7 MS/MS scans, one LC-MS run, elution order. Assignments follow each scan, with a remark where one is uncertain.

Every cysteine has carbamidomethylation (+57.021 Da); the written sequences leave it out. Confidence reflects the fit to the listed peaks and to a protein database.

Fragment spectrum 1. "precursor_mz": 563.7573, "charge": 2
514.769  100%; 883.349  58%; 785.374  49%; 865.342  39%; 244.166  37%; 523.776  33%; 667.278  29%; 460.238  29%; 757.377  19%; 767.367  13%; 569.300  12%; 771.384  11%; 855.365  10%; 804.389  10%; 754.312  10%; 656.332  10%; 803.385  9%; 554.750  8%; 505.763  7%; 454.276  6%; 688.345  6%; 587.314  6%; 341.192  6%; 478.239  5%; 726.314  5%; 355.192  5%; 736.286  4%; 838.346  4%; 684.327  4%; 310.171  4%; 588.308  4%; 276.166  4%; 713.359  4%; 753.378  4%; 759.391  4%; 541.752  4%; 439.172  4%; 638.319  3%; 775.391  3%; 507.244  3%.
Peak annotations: 244.166 -> y2, 341.192 -> b3-H3PO4, 355.192 -> y3-H2O, 439.172 -> b3, 454.276 -> b4-H3PO4, 460.238 -> y4, 514.769 -> precursor-H3PO4++, 554.750 -> precursor-H2O++, 569.300 -> b5-H3PO4, 656.332 -> b6-H3PO4, 667.278 -> b5, 688.345 -> y6, 726.314 -> a6, 754.312 -> b6, 771.384 -> y7-H3PO4, 785.374 -> b7-H3PO4, 865.342 -> b7-H2O, 883.349 -> b7
First choice: TRT[Phospho]LDSEPK
Confidence: 80%
Other possibilities: T[Phospho]RTLDSEPK - 15%
The peaks do not settle the modification site.
Measured neutral mass: 1125.500 Da

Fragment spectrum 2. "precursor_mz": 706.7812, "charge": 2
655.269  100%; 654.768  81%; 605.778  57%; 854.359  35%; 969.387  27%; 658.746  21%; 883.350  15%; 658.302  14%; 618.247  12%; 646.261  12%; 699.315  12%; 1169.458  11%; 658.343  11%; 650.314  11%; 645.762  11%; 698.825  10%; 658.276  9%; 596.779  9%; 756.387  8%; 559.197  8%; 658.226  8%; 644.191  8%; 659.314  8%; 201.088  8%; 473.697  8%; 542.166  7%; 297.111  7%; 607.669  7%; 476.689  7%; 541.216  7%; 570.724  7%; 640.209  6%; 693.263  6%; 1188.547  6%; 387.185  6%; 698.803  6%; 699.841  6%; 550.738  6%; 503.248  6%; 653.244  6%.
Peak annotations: 476.689 -> y9-NH3++, 541.216 -> y10-NH3++, 542.166 -> b5-NH3, 559.197 -> b5, 756.387 -> y8-H3PO4, 854.359 -> y8, 883.350 -> b9-H3PO4, 969.387 -> y9, 1169.458 -> y11
First choice: DQAEDPASS[Phospho]PTSK
Confidence: 55%
Other possibilities: DQAEDPAS[Phospho]SPTSK - 15%; DQAEDPASSPTS[Phospho]K - 10%; DQAEDPASSPT[Phospho]SK - 5%
The peaks do not settle the modification site.
Measured neutral mass: 1411.548 Da

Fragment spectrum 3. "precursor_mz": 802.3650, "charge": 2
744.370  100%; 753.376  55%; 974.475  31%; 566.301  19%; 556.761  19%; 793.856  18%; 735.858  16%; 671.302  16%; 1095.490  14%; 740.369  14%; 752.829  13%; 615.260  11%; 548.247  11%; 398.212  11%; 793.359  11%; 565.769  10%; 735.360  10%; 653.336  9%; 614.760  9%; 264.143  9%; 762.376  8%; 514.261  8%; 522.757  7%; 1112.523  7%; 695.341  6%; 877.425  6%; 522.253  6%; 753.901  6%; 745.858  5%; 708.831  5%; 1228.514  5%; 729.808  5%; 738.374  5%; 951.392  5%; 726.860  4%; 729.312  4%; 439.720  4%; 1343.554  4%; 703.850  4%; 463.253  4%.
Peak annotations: 398.212 -> y3, 463.253 -> b4, 522.253 -> y10-H3PO4++, 522.757 -> y10-H3PO4++ isotope, 565.769 -> y11-H3PO4++, 566.301 -> y5, 614.760 -> y11++, 615.260 -> y11++ isotope, 653.336 -> y6, 671.302 -> y12++, 703.850 -> y13-H3PO4++, 729.312 -> b13++, 729.808 -> b13++ isotope, 740.369 -> y7, 752.829 -> y13++, 753.376 -> precursor-H3PO4++, 793.359 -> precursor-H2O++, 793.856 -> precursor-NH3++, 877.425 -> y8, 951.392 -> b8, 974.475 -> y9, 1228.514 -> y11, 1343.554 -> b12
First choice: VYISS[Phospho]PHSSPAHNK
Confidence: 98%
Theoretical neutral mass: 1602.7192 Da
Precursor error: -2.3 ppm
Intensity explained: 54%
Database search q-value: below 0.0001
Measured neutral mass: 1602.715 Da
Residues the ladder does not order: P10-A11

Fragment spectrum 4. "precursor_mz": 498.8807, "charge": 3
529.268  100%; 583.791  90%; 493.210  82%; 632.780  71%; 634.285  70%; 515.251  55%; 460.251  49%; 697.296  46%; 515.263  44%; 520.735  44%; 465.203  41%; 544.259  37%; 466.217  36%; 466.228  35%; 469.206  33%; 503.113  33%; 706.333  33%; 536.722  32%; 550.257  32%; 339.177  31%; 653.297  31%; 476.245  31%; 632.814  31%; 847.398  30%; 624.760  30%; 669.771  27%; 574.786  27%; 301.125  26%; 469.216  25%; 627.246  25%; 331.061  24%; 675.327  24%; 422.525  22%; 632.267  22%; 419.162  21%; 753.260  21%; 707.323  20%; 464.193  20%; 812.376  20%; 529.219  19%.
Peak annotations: 460.251 -> y4, 464.193 -> y7++, 465.203 -> y11+++, 466.228 -> precursor-H3PO4+++, 469.216 -> b8-H3PO4++, 493.210 -> precursor-NH3+++, 515.263 -> y9-H3PO4++, 520.735 -> y8++, 529.268 -> y5-H3PO4, 550.257 -> b5-H2O, 583.791 -> y10-H3PO4++, 627.246 -> y5, 632.780 -> y10++, 697.296 -> y11++
First choice: TEHSLHYS[Phospho]PTSR
Confidence: 98%
Theoretical neutral mass: 1493.6300 Da
Precursor error: -6.5 ppm
Intensity explained: 47%
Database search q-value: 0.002
Measured neutral mass: 1493.620 Da
Residues the ladder does not order: H3-S4, H6-Y7, P9-R12

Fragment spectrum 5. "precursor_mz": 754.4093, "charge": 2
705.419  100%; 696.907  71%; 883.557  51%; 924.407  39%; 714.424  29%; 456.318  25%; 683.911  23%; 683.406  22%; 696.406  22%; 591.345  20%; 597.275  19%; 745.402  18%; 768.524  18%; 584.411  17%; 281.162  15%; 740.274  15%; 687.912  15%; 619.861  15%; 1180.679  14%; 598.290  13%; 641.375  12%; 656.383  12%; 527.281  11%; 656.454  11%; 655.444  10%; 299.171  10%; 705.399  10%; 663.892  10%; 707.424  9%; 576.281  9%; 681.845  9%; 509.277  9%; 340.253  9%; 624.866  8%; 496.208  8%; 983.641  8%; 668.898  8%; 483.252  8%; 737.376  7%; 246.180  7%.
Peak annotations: 246.180 -> y2, 299.171 -> b3-H3PO4, 456.318 -> y4, 527.281 -> b5-H3PO4, 584.411 -> y5, 641.375 -> y12-H3PO4++, 655.444 -> y6, 681.845 -> y12-NH3++, 705.419 -> precursor-H3PO4++, 740.274 -> b6, 745.402 -> precursor-H2O++, 768.524 -> y7, 883.557 -> y8, 924.407 -> b8, 1180.679 -> y11-H3PO4
First choice: KTS[Phospho]EVDLAKPLVK
Confidence: 95%
Other possibilities: KT[Phospho]SEVDLAKPLVK - 5%
The peaks do not settle the modification site.
Theoretical neutral mass: 1506.8059 Da
Precursor error: -1.2 ppm
Intensity explained: 48%
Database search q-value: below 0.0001
Measured neutral mass: 1506.804 Da
Residues the ladder does not order: K1-V5, P10-L11, V12-K13

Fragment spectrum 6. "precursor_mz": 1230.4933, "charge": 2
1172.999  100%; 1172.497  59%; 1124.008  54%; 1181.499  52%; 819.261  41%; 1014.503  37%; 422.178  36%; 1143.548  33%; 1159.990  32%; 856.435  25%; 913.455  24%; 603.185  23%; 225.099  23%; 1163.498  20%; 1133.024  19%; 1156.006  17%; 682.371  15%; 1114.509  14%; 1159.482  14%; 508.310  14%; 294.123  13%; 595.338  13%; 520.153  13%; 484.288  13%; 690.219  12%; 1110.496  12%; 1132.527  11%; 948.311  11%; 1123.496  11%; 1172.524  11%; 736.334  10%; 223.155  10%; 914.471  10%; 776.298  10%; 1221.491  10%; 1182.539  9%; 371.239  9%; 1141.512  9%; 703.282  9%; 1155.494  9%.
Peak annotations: 225.099 -> b2, 422.178 -> b4-H3PO4, 508.310 -> y4, 520.153 -> b4, 595.338 -> y5, 603.185 -> b5-H2O, 682.371 -> y6, 690.219 -> b6-H3PO4, 819.261 -> b7-H3PO4, 856.435 -> y8, 913.455 -> y9, 948.311 -> b8-H3PO4, 1014.503 -> y10, 1143.548 -> y11, 1181.499 -> precursor-H3PO4++, 1221.491 -> precursor-H2O++
First choice: HSS[Phospho]QTS[Phospho]EESAIETGSSSSTFIK
Confidence: 60%
Other possibilities: HSS[Phospho]QT[Phospho]SEESAIETGSSSSTFIK - 15%; HS[Phospho]SQTS[Phospho]EESAIETGSSSSTFIK - 10%
The peaks do not settle the modification site.
Measured neutral mass: 2458.972 Da

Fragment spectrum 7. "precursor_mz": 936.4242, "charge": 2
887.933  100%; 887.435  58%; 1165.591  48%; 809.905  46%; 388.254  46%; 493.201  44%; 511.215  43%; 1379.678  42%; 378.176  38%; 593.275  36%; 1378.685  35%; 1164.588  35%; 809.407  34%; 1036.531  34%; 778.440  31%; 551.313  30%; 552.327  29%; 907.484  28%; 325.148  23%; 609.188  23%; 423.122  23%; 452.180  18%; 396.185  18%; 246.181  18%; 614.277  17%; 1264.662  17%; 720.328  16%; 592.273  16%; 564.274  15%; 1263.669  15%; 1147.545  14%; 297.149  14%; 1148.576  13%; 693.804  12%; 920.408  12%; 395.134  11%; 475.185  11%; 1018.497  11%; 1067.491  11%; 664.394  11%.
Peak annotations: 246.181 -> y2, 325.148 -> b4-H3PO4, 388.254 -> y4, 395.134 -> a4, 396.185 -> b5-H3PO4, 423.122 -> b4, 511.215 -> b6-H3PO4, 551.313 -> y5, 609.188 -> b6, 664.394 -> y6, 778.440 -> y7, 809.407 -> y15++, 809.905 -> y15++ isotope, 887.435 -> precursor-H3PO4++, 887.933 -> precursor-H3PO4++ isotope, 907.484 -> y8, 1036.531 -> y9, 1147.545 -> y10-NH3, 1164.588 -> y10, 1165.591 -> y10 isotope, 1263.669 -> y11, 1264.662 -> y11 isotope, 1378.685 -> y12, 1379.678 -> y12 isotope
First choice: SS[Phospho]PAADVQEENLYAAVK
Confidence: 65%
Other possibilities: S[Phospho]SPAADVQEENLYAAVK - 30%
The peaks do not settle the modification site.
Measured neutral mass: 1870.834 Da

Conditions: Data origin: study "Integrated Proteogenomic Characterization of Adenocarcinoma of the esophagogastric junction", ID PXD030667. Biological source: Homo sapiens. The proteins underwent trypsin digestion. The instrument was autoflex.